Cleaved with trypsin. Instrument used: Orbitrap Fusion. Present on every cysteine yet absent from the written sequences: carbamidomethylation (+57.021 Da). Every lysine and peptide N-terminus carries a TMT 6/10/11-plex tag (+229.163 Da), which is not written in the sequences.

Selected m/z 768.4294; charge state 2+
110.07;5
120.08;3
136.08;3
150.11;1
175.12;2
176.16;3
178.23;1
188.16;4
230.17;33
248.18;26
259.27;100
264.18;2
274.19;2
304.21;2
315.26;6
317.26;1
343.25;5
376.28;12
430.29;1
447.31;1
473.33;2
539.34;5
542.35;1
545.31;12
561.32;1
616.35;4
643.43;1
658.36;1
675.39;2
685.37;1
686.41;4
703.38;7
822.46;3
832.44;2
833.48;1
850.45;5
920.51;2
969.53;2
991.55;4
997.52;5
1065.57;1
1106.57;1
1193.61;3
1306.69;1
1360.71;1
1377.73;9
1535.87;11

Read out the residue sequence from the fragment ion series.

The precursor is at m/z 768.4294, its charge is 2+, and its neutral mass is 1534.844 Da.

The y series is read from the C-terminus and starts from water plus a proton (19.018):
y1 376.28: +357.26 = K(+229.16)
y2 539.34: +163.06 = Y
y3 686.41: +147.07 = F
y4 833.48: +147.07 = F
y5 920.51: +87.03 = S
y6 991.55: +71.04 = A
y7 1106.57: +115.02 = D
y8 1193.61: +87.04 = S
The last y ion falls 342.24 short of MH+, which corresponds to L/I with the terminal +229.16

b ions in order from the N-terminus, measured from a proton (1.007):
b1 343.25: +342.24 = L/I with the terminal +229.16
b2 430.29: +87.04 = S
b3 545.31: +115.02 = D
b4 616.35: +71.04 = A
b5 703.38: +87.03 = S
b6 850.45: +147.07 = F
b7 997.52: +147.07 = F
Last b ion to MH+ minus water: 520.32 = a mass that would fit K(+229.16) + Y

Peptide match LSDASFFYK; calc. mass 1534.844 Da. The masses do not tell L from I, so that choice is not read from the ladders.

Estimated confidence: high, 99%
Interpreted peaks: imm. F at 120.08; imm. Y at 136.08; cleaved tag at 230.17; a1 at 315.26; b1 at 343.25; y1 at 376.28; b2 at 430.29; y2 at 539.34; b3 at 545.31; b4 at 616.35; a5 at 675.39; b5-H2O at 685.37; y3 at 686.41; b5 at 703.38; a6 at 822.46; b6-H2O at 832.44; y4 at 833.48; b6 at 850.45; y5 at 920.51; a7 at 969.53; y6 at 991.55; b7 at 997.52; y7 at 1106.57; y8 at 1193.61